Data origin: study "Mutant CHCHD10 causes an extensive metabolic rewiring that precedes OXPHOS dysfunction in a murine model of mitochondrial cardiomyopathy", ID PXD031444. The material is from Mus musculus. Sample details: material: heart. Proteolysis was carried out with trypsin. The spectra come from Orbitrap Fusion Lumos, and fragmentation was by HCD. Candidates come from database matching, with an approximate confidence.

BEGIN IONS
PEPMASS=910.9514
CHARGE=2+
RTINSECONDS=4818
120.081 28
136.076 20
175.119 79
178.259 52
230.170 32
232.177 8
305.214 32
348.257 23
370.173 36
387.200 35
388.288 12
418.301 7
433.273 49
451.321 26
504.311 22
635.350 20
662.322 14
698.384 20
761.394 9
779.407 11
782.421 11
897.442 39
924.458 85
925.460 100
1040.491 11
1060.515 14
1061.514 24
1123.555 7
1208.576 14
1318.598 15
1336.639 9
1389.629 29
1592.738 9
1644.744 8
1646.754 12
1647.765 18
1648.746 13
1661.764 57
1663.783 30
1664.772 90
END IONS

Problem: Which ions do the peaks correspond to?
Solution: 175.12 y1 +R; 387.20 y3 +PD; 761.39 y6 +FQV; 924.46 y7 +Y; 433.27 b1 +[TMTpro]-Q; 504.31 b2 +A; 635.35 b3 +M; 782.42 b4 +F; 897.44 b5 +D; 1060.52 b6 +Y; 370.17 y3-17; 120.08 imm. F; 136.08 imm. Y; 305.21 intact tag; 925.46 y7 isotope

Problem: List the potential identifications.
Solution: [TMTpro]-QAMFDYFQVPDR
Confidence: 99%

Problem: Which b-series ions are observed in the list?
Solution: b1, b2, b3, b4, b5 and b6.